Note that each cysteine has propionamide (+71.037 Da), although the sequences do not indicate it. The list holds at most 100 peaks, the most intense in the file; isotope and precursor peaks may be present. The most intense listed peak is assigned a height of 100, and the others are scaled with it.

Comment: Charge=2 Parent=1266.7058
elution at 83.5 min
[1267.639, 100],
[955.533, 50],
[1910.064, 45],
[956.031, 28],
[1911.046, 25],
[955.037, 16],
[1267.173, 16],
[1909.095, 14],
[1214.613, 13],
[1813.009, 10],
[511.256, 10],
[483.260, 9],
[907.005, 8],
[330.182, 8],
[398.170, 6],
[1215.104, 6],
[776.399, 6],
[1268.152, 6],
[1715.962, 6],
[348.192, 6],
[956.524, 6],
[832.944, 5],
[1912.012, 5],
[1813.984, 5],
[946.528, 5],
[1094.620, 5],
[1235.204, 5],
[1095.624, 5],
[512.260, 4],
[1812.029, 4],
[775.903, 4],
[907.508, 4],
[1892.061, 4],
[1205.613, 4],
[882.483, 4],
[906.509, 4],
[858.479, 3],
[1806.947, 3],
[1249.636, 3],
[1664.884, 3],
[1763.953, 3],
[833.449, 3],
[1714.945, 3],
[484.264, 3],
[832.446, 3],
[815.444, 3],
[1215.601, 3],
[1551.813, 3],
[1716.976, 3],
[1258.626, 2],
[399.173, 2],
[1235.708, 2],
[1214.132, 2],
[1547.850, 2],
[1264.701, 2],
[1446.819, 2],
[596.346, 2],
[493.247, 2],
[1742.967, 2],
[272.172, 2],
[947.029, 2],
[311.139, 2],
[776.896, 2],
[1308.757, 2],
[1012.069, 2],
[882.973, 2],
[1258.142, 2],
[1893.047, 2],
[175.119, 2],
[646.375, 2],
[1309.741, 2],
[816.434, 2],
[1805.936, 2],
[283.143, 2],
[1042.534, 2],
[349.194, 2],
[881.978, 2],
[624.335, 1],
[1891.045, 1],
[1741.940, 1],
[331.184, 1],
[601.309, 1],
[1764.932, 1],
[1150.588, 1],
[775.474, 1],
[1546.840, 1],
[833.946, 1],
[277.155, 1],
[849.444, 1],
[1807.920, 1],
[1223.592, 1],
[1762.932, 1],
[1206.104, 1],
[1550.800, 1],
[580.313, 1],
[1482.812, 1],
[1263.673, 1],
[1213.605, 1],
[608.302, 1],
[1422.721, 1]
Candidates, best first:
- ISFYIPPPATHTLPTHLSAEIVK - 99%
Mods: none | Formula: C120H186N28O32 | Calculated mass: 2531.3788 Da | Backbone bonds with an ion: 9 of 22 | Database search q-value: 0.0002 | Protein: Guanine nucleotide-binding protein-like 3-like protein (GNL3L, Q9NVN8) | Protein positions: 397-419
Marked peaks:
- 330.182: b3-H2O+
- 331.184: b3-H2O+ iso1
- 348.192: b3+
- 349.194: b3+ iso1
- 398.170: int SFY
- 399.173: int SFY iso1
- 483.260: a4+
- 484.264: a4+ iso1
- 493.247: b4-H2O+
- 511.256: b4+
- 512.260: b4+ iso1
- 596.346: a5+
- 601.309: int PPPATH
- 624.335: b5+
- 646.375: y6+
- 906.509: y17++
- 946.528: y18-NH3++
- 947.029: y18-NH3++ iso1
- 955.037: y18++
- 1094.620: y10+
- 1095.624: y10+ iso1
- 1308.757: y12+
- 1546.840: y14+
- 1547.850: y14+ iso1
- 1714.945: y16+
- 1812.029: y17+
- 1891.045: y18-H2O+
- 1892.061: y18-NH3+

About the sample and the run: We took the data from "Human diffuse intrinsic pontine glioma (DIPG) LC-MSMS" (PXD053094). Species: Homo sapiens. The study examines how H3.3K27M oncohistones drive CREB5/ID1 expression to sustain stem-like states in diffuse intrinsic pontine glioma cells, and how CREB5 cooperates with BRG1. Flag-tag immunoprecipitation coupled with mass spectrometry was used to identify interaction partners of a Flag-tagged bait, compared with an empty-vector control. Sample conditions: material: anti-Flag immunoprecipitate from whole-cell lysate; extract: Flag affinity pull-down, SDS-PAGE gel bands. Protease: trypsin. Tandem mass spectra were obtained on Q Exactive HF by means of HCD fragmentation.